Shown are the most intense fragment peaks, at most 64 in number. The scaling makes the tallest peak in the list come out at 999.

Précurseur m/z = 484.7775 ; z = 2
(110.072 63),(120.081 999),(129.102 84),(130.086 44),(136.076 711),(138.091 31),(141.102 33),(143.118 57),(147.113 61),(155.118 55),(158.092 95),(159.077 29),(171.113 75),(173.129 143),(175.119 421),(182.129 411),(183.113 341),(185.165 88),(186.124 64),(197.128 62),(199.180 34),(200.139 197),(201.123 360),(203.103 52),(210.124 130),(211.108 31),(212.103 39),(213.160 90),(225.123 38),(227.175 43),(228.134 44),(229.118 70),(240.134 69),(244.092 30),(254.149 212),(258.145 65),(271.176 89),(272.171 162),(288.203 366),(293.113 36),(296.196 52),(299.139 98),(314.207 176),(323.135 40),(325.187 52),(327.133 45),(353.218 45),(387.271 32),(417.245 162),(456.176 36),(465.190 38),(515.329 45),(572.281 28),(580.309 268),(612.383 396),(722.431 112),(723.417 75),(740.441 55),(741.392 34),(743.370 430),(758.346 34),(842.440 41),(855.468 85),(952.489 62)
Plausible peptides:
* LDQPNLIR, 99%
Formula: C42H73N13O13 | Calculated monoisotopic mass: 967.5451 Da | Error: -4.8 ppm | Cleavages seen: 6 of 7 | Residues the ladder does not order: N5-L6
Matched peaks: 175.119 (y1); 288.203 (y2); 515.329 (y4); 612.383 (y5); 740.441 (y6); 855.468 (y7); 229.118 (b2); 158.092 (y1-NH3); 271.176 (y2-NH3); 723.417 (y6-NH3); 211.108 (b2-H2O); 201.123 (a2); 325.187 (int. PNL)

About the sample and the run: The study's record names Spodoptera frugiperda and Trichoplusia ni. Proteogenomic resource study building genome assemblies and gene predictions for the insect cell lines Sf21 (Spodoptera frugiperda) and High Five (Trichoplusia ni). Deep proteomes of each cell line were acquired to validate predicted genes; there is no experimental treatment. The sample: strain: Sf21; material: cells; extract: tryptic peptides, high pH reversed-phase prefractionated; method: MaxQuant Andromeda peak list, HCD FTMS. Protease used: trypsin. These are deconvoluted peaks, so an ion of higher charge, the precursor included, can appear at its 1+ m/z.